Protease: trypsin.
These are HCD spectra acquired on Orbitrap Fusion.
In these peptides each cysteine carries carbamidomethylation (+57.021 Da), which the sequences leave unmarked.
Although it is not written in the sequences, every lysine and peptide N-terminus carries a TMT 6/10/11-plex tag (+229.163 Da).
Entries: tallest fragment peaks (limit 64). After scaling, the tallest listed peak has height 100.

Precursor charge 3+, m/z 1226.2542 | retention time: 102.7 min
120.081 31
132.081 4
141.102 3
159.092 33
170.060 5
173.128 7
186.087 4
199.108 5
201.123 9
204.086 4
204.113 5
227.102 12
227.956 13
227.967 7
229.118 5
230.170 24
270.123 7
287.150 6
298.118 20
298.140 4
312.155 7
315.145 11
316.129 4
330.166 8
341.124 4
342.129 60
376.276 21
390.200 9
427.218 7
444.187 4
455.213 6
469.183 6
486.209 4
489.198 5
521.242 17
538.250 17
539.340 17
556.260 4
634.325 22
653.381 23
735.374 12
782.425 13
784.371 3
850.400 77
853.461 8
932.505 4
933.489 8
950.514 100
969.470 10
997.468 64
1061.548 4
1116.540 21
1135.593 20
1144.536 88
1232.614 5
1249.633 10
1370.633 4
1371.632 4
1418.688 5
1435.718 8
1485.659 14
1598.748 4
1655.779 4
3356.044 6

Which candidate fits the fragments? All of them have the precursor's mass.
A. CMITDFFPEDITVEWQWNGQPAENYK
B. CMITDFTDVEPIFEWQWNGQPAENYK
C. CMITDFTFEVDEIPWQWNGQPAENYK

Candidate A: CMITDFFPEDITVEWQWNGQPAENYK. In terms of matched b and y ions, the counts are 19 for A, 16 for B and 15 for C.

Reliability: 0.99
Ions assigned: 120.081 is F immonium; 159.092 is W immonium; 173.128 is internal TV-CO; 186.087 is internal GQ; 199.108 is internal PE-CO; 201.123 is internal TV; 227.102 is internal PE; 229.118 is internal DI; 230.170 is whole tag; 287.150 is internal WQ-CO; 298.118 is internal EW-H2O; 298.140 is internal PAE; 312.155 is internal ITD-H2O; 315.145 is internal WQ; 316.129 is internal EW; 330.166 is internal ITD; 342.129 is internal PED; 376.276 is y1; 390.200 is b1; 444.187 is internal EWQ; 455.213 is internal PEDI; 486.209 is internal QWNG; 489.198 is internal FPED; 521.242 is b2; 539.340 is y2; 556.260 is internal PEDIT; 634.325 is b3; 653.381 is y3; 735.374 is b4; 782.425 is y4; 850.400 is b5; 853.461 is y5; 932.505 is y6-H2O; 933.489 is y6-NH3; 950.514 is y6; 969.470 is a6; 997.468 is b6; 1061.548 is y7-NH3; 1116.540 is a7; 1135.593 is y8; 1144.536 is b7; 1232.614 is y9-NH3; 1249.633 is y9; 1370.633 is b9; 1371.632 is b9 isotope; 1418.688 is y10-NH3; 1435.718 is y10; 1485.659 is b10; 1598.748 is b11